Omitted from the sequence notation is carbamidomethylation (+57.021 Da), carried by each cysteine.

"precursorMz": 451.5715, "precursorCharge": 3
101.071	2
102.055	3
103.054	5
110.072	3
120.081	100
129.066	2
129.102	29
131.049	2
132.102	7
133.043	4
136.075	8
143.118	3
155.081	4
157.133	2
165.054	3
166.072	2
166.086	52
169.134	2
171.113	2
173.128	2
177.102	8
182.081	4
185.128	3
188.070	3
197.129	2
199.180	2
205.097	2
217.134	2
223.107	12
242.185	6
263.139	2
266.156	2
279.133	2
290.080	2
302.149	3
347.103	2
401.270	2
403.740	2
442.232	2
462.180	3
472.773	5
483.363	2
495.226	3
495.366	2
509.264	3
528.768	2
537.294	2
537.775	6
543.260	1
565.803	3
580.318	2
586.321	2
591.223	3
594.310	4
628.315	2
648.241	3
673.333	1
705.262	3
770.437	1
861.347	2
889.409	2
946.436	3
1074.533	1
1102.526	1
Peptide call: LKKIPGFCEGGF, 98%
Molecular formula: C63H97N15O16S
Theoretical neutral mass: 1351.6958 Da
Explained intensity: 59%
Bonds covered: 6 of 11
Source protein: Serine incorporator 3 (SERINC3, Q13530)
Precursor neutral mass: 1351.693 Da
Fragment annotation:
m/z 102.055: imm E
m/z 120.081: imm F
m/z 133.043: imm C(cam)
m/z 155.081: internal-PG
m/z 166.086: y1
m/z 205.097: y2-H2O
m/z 223.107: y2
m/z 242.185: b2
m/z 290.080: internal-CE
m/z 302.149: internal-PGF
m/z 347.103: internal-CEG
m/z 462.180: internal-PGFC
m/z 472.773: b8++
m/z 483.363: b4
m/z 537.294: b9++
m/z 565.803: b10++
m/z 591.223: internal-PGFCE
m/z 594.310: b11++
m/z 648.241: internal-PGFCEG

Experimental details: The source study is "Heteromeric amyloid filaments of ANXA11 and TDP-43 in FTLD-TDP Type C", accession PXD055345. The sample under study is from Homo sapiens. Sample details: material: prefrontal cortex, sarkosyl-insoluble filament extract; clinical group: FTLD-TDP type C; extract: sarkosyl-insoluble, chymotrypsin digest; fraction: 2. Proteins were proteolysed with chymotrypsin. These are HCD spectra acquired on Q Exactive Plus.